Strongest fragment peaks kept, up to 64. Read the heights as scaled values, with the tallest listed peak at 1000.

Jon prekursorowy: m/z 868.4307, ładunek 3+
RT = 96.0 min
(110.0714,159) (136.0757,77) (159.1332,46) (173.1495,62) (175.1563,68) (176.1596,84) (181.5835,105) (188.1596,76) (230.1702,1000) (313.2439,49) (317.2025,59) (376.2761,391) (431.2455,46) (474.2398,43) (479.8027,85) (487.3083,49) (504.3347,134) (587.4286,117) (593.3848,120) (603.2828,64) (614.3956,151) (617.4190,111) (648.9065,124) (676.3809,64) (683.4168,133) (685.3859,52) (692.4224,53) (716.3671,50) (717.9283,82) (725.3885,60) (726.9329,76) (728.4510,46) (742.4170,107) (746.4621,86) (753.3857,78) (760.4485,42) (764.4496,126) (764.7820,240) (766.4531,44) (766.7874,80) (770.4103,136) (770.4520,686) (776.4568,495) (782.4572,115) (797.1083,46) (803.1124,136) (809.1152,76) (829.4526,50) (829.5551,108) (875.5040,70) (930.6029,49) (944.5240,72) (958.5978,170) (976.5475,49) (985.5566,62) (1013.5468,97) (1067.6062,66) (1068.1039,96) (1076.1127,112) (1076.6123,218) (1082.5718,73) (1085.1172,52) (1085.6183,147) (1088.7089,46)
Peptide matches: {"(tmt)-K(tmt)LEELRS(ph)S(ph)S(ph)EELQK(tmt)": "99%"}
PTMs: a TMT 6/10/11-plex tag on the N-terminus, a TMT 6/10/11-plex tag on K1, phosphorylation on S7, phosphorylation on S8, phosphorylation on S9 and a TMT 6/10/11-plex tag on K14; Theoretical neutral mass: 2602.2666 Da; Share of listed intensity explained: 35%; Cleavages seen: 9 of 13; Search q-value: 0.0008; Protein's organism: Plasmodium falciparum; Observed mass: 2602.270 Da
Fragment annotation:
376.2761 y1 +K(tmt)
504.3347 y2 +Q
617.4190 y3 +L
746.4621 y4 +E
875.5040 y5 +E
587.4286 b1 +(tmt)-K(tmt)
829.5551 b3 +LE
958.5978 b4 +E
479.8027 b4²⁺
614.3956 b6²⁺ +LR
487.3083 y2-NH3
728.4510 y4-H2O
944.5240 y6-H3PO4
648.9065 b7-H3PO4²⁺
930.6029 a4
230.1702 intact tag

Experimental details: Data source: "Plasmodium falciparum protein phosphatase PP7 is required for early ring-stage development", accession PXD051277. The sample analysed here came from Plasmodium falciparum 3D7. Enzymatic digestion was performed using trypsin. For these measurements the instrument was Orbitrap Eclipse and fragmentation was done by HCD.